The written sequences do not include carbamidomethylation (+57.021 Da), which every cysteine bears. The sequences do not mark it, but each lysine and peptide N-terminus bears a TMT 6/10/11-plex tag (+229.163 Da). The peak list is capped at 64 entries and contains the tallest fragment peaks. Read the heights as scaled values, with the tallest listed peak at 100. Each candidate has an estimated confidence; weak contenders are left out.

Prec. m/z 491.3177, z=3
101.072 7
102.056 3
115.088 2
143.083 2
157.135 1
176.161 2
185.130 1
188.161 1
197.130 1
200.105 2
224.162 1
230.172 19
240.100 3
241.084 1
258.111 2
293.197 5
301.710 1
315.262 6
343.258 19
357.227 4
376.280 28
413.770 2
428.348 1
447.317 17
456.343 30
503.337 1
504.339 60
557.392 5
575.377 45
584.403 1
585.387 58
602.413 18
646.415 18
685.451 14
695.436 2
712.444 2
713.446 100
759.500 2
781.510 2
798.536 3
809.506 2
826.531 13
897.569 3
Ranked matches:
1. ILEQLAAGAK - very strong, 99%
Modifications: only the fixed ones; Calculated mass: 1470.9176 Da; Error: +9.3 ppm; Explained intensity: 92%; Bonds covered: 9 of 9; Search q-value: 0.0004; Source protein: Methyl-accepting chemotaxis sensory transducer (Dhaf_0686, B8FVW4); Location: 153-162; Neutral mass: 1470.931 Da; Residues whose order the peaks leave open: none
Explained peaks:
101.072 7 imm. Q
102.056 3 imm. E
115.088 2 internal-AA-CO
143.083 2 internal-AA
157.135 1 internal-LA-CO
176.161 2 n/a
185.130 1 internal-LA
188.161 1 n/a
197.130 1 n/a
200.105 2 internal-AAG
224.162 1 y2 2+
230.172 19 cleaved tag
240.100 3 internal-EQ-H2O
241.084 1 n/a
258.111 2 internal-EQ
293.197 5 n/a
301.710 1 n/a
315.262 6 a1
343.258 19 b1
357.227 4 n/a
376.280 28 y1
413.770 2 n/a
428.348 1 a2
447.317 17 y2
456.343 30 b2
503.337 1 n/a
504.339 60 y3
557.392 5 a3
575.377 45 y4
584.403 1 n/a
585.387 58 b3
602.413 18 n/a
646.415 18 y5
685.451 14 a4
695.436 2 b4-H2O
712.444 2 n/a
713.446 100 b4
759.500 2 y6
781.510 2 n/a
798.536 3 a5
809.506 2 b5-NH3
826.531 13 b5
897.569 3 b6

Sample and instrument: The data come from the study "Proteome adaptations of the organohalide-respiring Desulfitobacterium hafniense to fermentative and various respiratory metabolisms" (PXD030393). The sample comes from Desulfitobacterium hafniense DCB-2. Sample conditions: strain: DCB-2; material: cells; extract: OFF-Gel peptide fraction; fraction: 06. Digest: trypsin. How were the spectra acquired? On Orbitrap Fusion Lumos, using HCD.